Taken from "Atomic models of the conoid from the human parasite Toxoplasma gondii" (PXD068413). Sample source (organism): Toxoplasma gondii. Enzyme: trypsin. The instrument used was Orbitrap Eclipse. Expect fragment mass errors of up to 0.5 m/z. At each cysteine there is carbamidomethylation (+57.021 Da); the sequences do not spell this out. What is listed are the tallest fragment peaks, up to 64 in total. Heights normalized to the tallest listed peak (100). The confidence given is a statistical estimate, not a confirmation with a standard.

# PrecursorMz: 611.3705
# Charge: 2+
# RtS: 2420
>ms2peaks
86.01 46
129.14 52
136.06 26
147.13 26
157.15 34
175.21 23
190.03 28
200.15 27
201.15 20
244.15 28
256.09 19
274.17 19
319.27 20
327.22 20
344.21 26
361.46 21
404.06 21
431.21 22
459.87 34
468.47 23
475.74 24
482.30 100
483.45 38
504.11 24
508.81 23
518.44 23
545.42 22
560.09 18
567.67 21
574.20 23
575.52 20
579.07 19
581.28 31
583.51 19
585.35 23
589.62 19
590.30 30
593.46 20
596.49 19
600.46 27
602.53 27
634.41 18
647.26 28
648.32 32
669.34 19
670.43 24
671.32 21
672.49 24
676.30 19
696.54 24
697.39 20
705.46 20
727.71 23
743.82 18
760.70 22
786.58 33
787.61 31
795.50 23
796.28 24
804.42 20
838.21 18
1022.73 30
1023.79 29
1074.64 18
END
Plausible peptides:
1. AKNLVVDPLPR (prob. 95%)
PTMs: none
Formula: C55H96N16O15
Theoretical neutral mass: 1220.7241 Da
Matched intensity: 23%
Protein match: Dense granule protein GRA12 (GRA12, S8GHD8)
Location: 73-83
Interpreted peaks: imm(L/I) (86.01) | y1-H2O (157.15) | y1 (175.21) | b2 (200.15) | y4 (482.30) | y4 isotope (483.45) | precursor-H2O++ (602.53) | y6 (696.54) | y7 (795.50) | y9 (1022.73)